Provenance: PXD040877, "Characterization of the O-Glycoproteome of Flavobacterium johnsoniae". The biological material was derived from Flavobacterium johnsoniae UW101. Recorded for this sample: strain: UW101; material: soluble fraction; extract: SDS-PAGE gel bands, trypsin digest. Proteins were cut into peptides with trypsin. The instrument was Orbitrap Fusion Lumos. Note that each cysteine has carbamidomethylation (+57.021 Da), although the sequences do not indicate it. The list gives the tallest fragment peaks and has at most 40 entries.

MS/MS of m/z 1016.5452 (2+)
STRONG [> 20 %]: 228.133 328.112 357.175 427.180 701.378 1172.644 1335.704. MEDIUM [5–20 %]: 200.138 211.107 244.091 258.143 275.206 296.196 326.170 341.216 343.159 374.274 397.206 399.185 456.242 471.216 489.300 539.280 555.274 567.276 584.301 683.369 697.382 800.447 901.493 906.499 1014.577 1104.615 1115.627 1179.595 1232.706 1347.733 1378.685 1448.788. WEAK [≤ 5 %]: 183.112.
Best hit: INIDQLYGTLTVPDDVKK
Confidence: 0.99
Monoisotopic mass: 2031.0888 Da | Bond coverage: 14 of 17 | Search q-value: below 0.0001 | Taxon: Flavobacterium johnsoniae | Stretches of unproven order: I1-N2, P13-D14
Peak labels:
m/z 275.206: y2
m/z 374.274: y3
m/z 489.300: y4
m/z 701.378: y6
m/z 800.447: y7
m/z 901.493: y8
m/z 1014.577: y9
m/z 1115.627: y10
m/z 1172.644: y11
m/z 1335.704: y12
m/z 1448.788: y13
m/z 228.133: b2
m/z 341.216: b3
m/z 456.242: b4
m/z 584.301: b5
m/z 697.382: b6
m/z 683.369: y6-H2O
m/z 211.107: b2-NH3
m/z 567.276: b5-NH3
m/z 200.138: a2
m/z 244.091: int DQ
m/z 328.112: int PDD
m/z 343.159: int NID
m/z 357.175: int IDQ
m/z 427.180: int VPDD
m/z 471.216: int NIDQ
m/z 555.274: int PDDVK